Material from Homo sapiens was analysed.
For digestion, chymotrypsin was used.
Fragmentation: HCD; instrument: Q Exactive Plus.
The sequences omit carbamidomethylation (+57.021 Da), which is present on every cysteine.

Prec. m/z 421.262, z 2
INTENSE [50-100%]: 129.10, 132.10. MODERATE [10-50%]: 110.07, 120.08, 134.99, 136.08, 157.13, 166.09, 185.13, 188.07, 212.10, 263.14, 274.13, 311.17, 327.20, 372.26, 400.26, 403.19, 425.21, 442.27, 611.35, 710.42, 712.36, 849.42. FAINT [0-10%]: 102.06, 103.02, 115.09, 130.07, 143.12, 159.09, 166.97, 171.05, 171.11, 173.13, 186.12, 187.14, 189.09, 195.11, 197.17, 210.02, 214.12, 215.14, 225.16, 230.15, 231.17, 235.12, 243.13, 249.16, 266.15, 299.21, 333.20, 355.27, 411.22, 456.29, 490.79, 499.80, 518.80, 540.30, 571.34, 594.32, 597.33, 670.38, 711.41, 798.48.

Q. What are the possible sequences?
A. TKGIPNVL (very strong)

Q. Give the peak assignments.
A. 132.10: y1, 231.17: y2, 442.27: y4, 230.15: b2, 400.26: b4, 249.16: b5++, 611.35: b6, 710.42: b7, 327.20: y3-H2O, 594.32: b6-NH3, 372.26: a4, 299.21: int. KGI, 311.17: int. PNV

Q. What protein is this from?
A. Cytochrome b-c1 complex subunit 8 (UQCRQ, O14949), residues 32 to 39.